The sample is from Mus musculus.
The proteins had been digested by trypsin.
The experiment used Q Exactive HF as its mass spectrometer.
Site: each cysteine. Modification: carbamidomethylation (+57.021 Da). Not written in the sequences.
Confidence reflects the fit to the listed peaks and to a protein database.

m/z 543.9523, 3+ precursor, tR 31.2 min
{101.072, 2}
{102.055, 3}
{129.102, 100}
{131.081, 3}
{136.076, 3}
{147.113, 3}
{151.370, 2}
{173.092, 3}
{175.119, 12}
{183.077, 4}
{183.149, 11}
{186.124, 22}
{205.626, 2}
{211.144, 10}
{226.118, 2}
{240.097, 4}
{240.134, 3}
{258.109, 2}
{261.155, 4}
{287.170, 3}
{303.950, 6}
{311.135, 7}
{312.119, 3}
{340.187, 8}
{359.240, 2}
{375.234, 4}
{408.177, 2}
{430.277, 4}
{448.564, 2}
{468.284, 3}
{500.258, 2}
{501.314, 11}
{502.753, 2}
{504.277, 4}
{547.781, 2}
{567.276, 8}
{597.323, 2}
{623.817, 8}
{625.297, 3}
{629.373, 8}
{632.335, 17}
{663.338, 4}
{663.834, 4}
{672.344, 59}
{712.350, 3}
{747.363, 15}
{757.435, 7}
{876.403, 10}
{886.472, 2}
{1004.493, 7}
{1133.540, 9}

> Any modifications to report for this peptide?
Yes, the peptide carries deamidation on N9.

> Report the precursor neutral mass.
First m/z − 1.00728, then × 3: 1628.835 Da.

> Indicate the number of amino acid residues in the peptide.
Length: 14 residues.

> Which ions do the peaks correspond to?
101.072 = Imm-Q; 102.055 = Imm-E; 131.081 = a2; 175.119 = y1; 287.170 = b3; 340.187 = internal PLE; 375.234 = y3; 448.564 = y11+++; 468.284 = internal KPLE; 502.753 = y8++; 504.277 = y4; 567.276 = y9++; 597.323 = internal PLEKE; 623.817 = y10++; 632.335 = y5; 663.338 = y11-H2O++; 663.834 = y11-NH3++; 672.344 = y11++; 712.350 = internal PLEKEN(deam); 747.363 = y6; 876.403 = y7; 1004.493 = y8; 1133.540 = y9

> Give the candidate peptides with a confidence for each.
TGKPLEKEN(deam)QESLR (prob. 98%)